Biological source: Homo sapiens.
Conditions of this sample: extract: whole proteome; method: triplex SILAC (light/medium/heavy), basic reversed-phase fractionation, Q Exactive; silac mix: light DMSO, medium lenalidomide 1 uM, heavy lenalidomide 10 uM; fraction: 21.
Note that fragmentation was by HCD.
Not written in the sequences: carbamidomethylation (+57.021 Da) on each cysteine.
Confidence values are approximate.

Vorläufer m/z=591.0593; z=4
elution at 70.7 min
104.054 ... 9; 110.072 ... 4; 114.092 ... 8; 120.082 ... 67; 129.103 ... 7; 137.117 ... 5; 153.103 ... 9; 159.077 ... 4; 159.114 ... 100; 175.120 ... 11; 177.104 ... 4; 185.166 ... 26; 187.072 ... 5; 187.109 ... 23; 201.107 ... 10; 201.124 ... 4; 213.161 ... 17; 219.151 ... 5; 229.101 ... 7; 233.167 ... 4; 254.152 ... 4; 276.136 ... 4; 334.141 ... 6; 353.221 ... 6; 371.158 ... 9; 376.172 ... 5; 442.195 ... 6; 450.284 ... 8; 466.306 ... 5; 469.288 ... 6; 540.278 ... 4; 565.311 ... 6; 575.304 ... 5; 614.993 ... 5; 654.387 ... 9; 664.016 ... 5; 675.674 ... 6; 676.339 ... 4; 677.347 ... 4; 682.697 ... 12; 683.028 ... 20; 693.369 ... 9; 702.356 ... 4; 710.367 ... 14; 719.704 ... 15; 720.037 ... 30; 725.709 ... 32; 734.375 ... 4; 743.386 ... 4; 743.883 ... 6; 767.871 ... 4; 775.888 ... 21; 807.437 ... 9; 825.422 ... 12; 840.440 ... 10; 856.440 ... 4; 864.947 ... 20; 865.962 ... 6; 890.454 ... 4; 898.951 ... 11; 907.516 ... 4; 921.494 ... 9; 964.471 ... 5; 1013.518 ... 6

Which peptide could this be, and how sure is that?
SVEGFIDKNRDFLFQDFKR (confidence 0.99)

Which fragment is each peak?
159.114 [a_2]; 120.082 [imm. F]; 725.709 [y_17 3+]; 187.109 [b_2]; 683.028 [y_16 3+ 13C]; 864.947 [y_13 2+]; 682.697 [y_16 3+]; 898.951 [b_15 2+]; 175.120 [y_1]; 840.440 [y_6]; 807.437 [y_12 2+]; 693.369 [y_5]; 921.494 [y_14 2+]; 450.284 [y_3]; 334.141 [internal-EGF]; 565.311 [y_4]; 743.883 [y_11 2+ 13C]; 187.072 [internal-EG]; 276.136 [internal-FQ]; 159.077 [internal-EG-CO]; 743.386 [y_11 2+]; 856.440 [y_13-NH3 2+]; 734.375 [y_11-H2O 2+]; 890.454 [b_15-NH3 2+]; 676.339 [y_5-NH3]

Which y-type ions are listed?
y1, y3, y4, y5, y6, y11, y12, y13, y14, y16 and y17.

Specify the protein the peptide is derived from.
Unconventional myosin-Ig (MYO1G, B0I1T2), residues 527 to 545.

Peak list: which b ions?
b2 and b15.

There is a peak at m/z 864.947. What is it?
The m/z 864.947 peak is y_13 2+, meaning the last 13 residues (DKNRDFLFQDFKR), charge 2+.